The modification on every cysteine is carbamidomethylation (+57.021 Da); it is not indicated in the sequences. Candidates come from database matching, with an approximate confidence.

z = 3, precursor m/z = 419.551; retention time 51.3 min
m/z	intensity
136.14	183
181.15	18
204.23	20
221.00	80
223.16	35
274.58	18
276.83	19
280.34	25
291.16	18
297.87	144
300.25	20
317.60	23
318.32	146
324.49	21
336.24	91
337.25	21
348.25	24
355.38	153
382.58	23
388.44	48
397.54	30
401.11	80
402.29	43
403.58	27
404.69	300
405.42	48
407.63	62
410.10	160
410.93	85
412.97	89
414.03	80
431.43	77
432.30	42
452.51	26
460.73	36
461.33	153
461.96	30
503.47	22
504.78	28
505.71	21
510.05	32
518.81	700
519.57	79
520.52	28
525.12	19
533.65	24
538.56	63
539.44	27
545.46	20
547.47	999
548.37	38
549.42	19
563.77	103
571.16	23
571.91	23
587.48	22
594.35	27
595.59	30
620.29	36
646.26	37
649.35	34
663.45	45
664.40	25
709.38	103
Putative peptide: YGDLVDYLHR(+6.02)
Match probability: 99%
PTMs: a heavy SILAC label on R10
Molecular formula: C51[13C]6H83N15O17
Protein: Platelet-derived growth factor receptor beta (Pdgfrb, P05622)
Position in protein: 685-694
Organism: Mus musculus
Stretches of unproven order: L4-V5, H9-R10
Fragment assignments:
136.14	183	immonium Y
181.15	18	n/a
204.23	20	n/a
221.00	80	n/a
223.16	35	n/a
274.58	18	n/a
276.83	19	n/a
280.34	25	n/a
291.16	18	n/a
297.87	144	y4^2
300.25	20	n/a
317.60	23	n/a
318.32	146	y2
324.49	21	n/a
336.24	91	b3
337.25	21	n/a
348.25	24	n/a
355.38	153	y5^2
382.58	23	n/a
388.44	48	n/a
397.54	30	n/a
401.11	80	n/a
402.29	43	n/a
403.58	27	n/a
404.69	300	y6^2 or b7-18^2
405.42	48	n/a
407.63	62	n/a
410.10	160	n/a
410.93	85	n/a
412.97	89	n/a
414.03	80	n/a
431.43	77	y3
432.30	42	n/a
452.51	26	n/a
460.73	36	n/a
461.33	153	y7^2 or b8-18^2
461.96	30	n/a
503.47	22	n/a
504.78	28	n/a
505.71	21	n/a
510.05	32	n/a
518.81	700	y8^2
519.57	79	n/a
520.52	28	n/a
525.12	19	n/a
533.65	24	n/a
538.56	63	n/a
539.44	27	n/a
545.46	20	n/a
547.47	999	y9^2
548.37	38	n/a
549.42	19	n/a
563.77	103	n/a
571.16	23	n/a
571.91	23	n/a
587.48	22	n/a
594.35	27	y4
595.59	30	n/a
620.29	36	n/a
646.26	37	n/a
649.35	34	n/a
663.45	45	b6
664.40	25	b6 iso1
709.38	103	y5

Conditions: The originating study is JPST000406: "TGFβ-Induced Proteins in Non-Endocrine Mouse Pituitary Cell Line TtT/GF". Organism: Mus musculus. Recorded for this sample: strain: TtT/GF; material: cultured cells; silac mix: vehicle (light) and TGFβ (heavy); fraction: fraction 9. The peptides result from digestion with trypsin. The instrument in this experiment was LTQ Orbitrap. Expect fragment mass errors of up to 0.5 m/z.